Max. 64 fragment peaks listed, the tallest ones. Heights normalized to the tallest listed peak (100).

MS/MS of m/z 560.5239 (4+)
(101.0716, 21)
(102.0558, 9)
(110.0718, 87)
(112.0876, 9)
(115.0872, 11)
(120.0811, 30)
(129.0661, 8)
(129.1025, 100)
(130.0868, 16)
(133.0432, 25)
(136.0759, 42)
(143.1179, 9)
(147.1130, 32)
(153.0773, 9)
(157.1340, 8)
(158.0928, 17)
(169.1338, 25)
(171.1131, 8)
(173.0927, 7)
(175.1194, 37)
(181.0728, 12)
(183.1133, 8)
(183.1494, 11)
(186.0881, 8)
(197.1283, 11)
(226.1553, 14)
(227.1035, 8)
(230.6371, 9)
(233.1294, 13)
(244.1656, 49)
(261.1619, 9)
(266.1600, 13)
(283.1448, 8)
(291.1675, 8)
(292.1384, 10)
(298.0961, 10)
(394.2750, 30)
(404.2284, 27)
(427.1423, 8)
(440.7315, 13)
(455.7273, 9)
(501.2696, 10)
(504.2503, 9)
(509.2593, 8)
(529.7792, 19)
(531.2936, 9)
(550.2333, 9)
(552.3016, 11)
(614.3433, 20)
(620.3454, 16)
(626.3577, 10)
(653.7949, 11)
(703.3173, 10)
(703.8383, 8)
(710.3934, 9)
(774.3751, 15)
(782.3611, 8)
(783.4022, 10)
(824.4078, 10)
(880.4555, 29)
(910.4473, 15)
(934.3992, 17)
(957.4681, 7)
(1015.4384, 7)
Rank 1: [Carbamyl]-HKPVSNQVEC[Carbamidomethyl]HPYFTQPK - near certain
Modified residues: carbamylation on the N-terminus and carbamidomethylation on C10; Formula: C99H147N29O29S; Calculated mass: 2238.0640 Da; Error: +1.1 ppm; Protein match: Aldo-keto reductase family 1 member D1 (AKR1D1, P51857); Protein's organism: Homo sapiens; Neutral mass: 2238.066 Da; Residues the ladder does not order: K2-P3, V4-V8, E9-C10, F14-Q16
Marked peaks: y_1-18 (129.1025) | Imm-H (110.0718) | y_2 (244.1656) | b_3^3 (136.0759) | y_1 (147.1130) | Imm-F (120.0811) | y_7 (880.4555) | Imm-C(cam) (133.0432) | Imm-Q (101.0716) | y_1-17 (130.0868) | y_5 (620.3454) | y_2-18 (226.1553) | y_7^2 (440.7315) | b_1 (181.0728) | y_10^2 (653.7949) | y_6 (783.4022) | b_2-17 (292.1384) | Imm-E (102.0558) | a_1 (153.0773) | y_8^2 (509.2593) | int(EC[Carbamidomethyl]H) (427.1423)

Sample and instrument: The analysed material came from Homo sapiens. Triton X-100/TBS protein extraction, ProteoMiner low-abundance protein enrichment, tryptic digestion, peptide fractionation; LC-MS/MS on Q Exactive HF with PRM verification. Sample conditions: material: liver tissue; method: LC-MS/MS, Q Exactive HF. Proteins were subjected to digestion with trypsin. Fragment ions were generated by HCD.